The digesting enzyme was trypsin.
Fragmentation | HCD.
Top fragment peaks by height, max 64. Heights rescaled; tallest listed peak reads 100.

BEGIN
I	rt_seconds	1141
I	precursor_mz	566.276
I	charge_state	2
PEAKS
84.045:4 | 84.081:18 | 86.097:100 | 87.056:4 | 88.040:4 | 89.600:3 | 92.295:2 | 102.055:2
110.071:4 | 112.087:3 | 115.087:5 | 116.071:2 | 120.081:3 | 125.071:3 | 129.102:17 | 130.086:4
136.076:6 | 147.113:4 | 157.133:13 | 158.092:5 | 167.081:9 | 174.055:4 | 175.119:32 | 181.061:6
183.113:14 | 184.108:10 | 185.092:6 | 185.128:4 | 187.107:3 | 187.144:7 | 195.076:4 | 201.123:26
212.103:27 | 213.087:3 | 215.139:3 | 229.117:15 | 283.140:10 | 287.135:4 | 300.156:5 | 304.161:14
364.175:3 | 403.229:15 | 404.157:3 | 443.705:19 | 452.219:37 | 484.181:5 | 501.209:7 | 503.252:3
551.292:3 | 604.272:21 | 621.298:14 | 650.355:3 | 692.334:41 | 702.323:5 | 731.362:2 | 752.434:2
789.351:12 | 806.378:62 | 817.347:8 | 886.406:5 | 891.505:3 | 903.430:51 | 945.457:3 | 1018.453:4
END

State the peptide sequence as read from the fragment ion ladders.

In neutral form, the 2+ precursor at m/z 566.276 has a mass of 1130.537 Da.

Reading from the C-terminal end, the y series starts at water plus a proton (19.018):
y1 175.119: +156.101 = R
y2 304.161: +129.042 = E
y3 403.229: +99.068 = V
y ion 621.298: +218.069 = a gap that may be A + M(+15.99), or M + S (this step gives no order)
y ion 692.334: +71.036 = A
y ion 806.378: +114.044 = N
y ion 903.430: +97.052 = P
y ion 1018.453: +115.023 = D
Last y -> MH+ (whole peptide): 113.09 = L/I

Reading, N- to C-terminus: LDPNA(218.069 Da)VER (unresolved stretches are given as masses). Each L may be isoleucine.

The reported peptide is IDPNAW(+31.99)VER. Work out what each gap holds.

The gap of 218.069 is W(+31.99), calculated 218.069.
Calculated mass 1130.536 Da; observed 1130.537 Da.

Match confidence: probable, 90%
Peaks accounted for: 175.119 y1 | 304.161 y2 | 403.229 y3 | 621.298 y4 | 692.334 y5 | 806.378 y6 | 903.430 y7 | 452.219 y7²⁺ | 1018.453 y8 | 229.117 b2 | 158.092 y1-NH3 | 287.135 y2-NH3 | 604.272 y4-NH3 | 789.351 y6-NH3 | 886.406 y7-NH3 | 443.705 y7-NH3²⁺ | 201.123 a2 | 184.108 int. PN-CO | 185.092 int. DP-CO | 212.103 int. PN | 213.087 int. DP | 283.140 int. PNA | 404.157 int. NAW(+31.99) | 501.209 int. PNAW(+31.99) | 84.045 immonium E-H2O | 86.097 immonium L/I | 87.056 immonium N | 88.040 immonium D | 102.055 immonium E | 112.087 immonium R-NH3